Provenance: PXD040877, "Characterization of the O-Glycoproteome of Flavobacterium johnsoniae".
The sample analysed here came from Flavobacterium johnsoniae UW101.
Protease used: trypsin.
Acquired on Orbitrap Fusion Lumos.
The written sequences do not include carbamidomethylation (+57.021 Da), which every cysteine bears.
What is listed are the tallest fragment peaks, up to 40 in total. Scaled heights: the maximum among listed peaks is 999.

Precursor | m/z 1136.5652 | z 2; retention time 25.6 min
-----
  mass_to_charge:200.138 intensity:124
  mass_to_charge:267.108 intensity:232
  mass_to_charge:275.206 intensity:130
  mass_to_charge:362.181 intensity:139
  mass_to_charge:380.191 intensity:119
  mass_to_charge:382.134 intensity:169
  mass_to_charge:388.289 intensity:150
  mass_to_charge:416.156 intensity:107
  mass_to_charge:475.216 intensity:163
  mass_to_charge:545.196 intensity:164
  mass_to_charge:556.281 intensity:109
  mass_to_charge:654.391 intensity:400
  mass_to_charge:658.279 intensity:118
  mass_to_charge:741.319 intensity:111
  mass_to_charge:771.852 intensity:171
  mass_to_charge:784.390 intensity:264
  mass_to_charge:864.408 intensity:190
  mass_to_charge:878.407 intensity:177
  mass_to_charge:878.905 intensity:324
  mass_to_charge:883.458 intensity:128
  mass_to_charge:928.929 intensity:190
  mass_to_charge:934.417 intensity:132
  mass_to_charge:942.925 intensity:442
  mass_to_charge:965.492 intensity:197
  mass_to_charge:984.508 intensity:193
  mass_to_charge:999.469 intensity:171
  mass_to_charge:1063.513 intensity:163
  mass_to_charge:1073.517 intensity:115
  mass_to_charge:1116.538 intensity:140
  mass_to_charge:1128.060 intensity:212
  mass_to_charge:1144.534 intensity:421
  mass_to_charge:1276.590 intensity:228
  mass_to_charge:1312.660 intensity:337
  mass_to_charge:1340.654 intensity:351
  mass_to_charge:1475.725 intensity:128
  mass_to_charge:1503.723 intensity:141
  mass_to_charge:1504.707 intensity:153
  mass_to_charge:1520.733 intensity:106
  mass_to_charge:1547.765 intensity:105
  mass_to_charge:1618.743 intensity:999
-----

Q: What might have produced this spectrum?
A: NLDGRVEVTCPVYDHEIKK 99%

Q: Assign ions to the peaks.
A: 200.138: a2, 267.108: int HE, 275.206: y2, 362.181: int HEI-H2O, 380.191: int HEI, 382.134: int DHE, 388.289: y3, 416.156: int YDH, 475.216: int PVYD, 545.196: int YDHE, 556.281: b5, 654.391: y5, 741.319: int PVYDHE, 784.390: b7, 878.407: b15++, 878.905: b15++ 13C, 883.458: b8, 934.417: b16-NH3++, 942.925: b16++, 965.492: y16++, 984.508: b9, 999.469: b17++, 1063.513: b18++, 1116.538: a10, 1128.060: p-NH3++, 1144.534: b10, 1312.660: a12, 1340.654: b12, 1475.725: a13, 1503.723: b13, 1618.743: b14